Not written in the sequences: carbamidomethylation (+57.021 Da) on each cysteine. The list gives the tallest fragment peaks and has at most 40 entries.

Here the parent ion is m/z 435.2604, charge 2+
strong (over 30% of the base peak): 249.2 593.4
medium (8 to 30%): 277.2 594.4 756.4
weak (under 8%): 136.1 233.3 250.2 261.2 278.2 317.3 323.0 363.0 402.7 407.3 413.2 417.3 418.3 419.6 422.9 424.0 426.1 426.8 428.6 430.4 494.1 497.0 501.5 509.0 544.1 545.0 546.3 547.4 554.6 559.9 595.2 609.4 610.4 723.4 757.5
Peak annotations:
* 136.1 = imm Y
* 249.2 = a2
* 277.2 = b2
* 317.3 = y3
* 413.2 = y4-NH3
* 430.4 = y4
* 593.4 = y5
* 594.4 = y5 iso1
* 610.4 = b5
* 723.4 = b6
* 756.4 = y6
* 757.5 = y6 iso1
Candidates, best first:
1. IYYIGLK: near certain
PTMs: none; Cleavages seen: 6 of 6; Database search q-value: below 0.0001; Order taken from the database: none

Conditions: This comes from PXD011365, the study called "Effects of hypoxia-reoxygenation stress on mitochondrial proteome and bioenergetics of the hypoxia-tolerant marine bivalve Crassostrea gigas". The biological material was derived from Magallana gigas. The sample: material: gill mitochondria; extract: phosphoprotein-enriched mitochondrial proteins. Cleavage enzyme: trypsin. Fragments were measured at unit resolution, so match them within 0.5 m/z.